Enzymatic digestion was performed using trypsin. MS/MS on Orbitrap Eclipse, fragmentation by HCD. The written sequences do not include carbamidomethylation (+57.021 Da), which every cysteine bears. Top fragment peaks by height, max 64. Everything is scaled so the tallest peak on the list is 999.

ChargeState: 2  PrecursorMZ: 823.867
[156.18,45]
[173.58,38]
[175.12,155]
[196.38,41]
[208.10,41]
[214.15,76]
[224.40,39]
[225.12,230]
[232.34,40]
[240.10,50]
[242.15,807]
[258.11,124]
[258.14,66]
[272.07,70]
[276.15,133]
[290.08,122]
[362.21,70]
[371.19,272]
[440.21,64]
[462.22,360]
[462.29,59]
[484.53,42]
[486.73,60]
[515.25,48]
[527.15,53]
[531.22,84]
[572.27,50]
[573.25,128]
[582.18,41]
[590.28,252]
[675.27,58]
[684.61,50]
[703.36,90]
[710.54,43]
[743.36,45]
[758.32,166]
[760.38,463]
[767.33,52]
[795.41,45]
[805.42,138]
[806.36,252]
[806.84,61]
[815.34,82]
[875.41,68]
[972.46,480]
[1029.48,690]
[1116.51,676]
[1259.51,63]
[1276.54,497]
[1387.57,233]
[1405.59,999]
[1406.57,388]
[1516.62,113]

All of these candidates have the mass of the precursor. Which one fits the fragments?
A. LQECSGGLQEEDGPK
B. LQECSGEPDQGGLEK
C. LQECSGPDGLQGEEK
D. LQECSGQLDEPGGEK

C fits best.

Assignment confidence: firm, 99%
Peak annotations: a2 (214.15), b2-NH3 (225.12), QE-H2O internal (240.10), b2 (242.15), QE internal (258.11), y2-H2O (258.14), EC-H2O internal (272.07), y2 (276.15), EC internal (290.08), b3 (371.19), y4 (462.22), y9^2 (486.73), y10^2 (515.25), b4 (531.22), y5-H2O (572.27), y5-NH3 (573.25), y5 (590.28), b6 (675.27), y6 (703.36), y7-NH3 (743.36), y14-H2O^2 (758.32), y7 (760.38), y14^2 (767.33), y8 (875.41), y9 (972.46), y10 (1029.48), y11 (1116.51), y12-NH3 (1259.51), y12 (1276.54), y13-H2O (1387.57), y13 (1405.59), y14-NH3 (1516.62)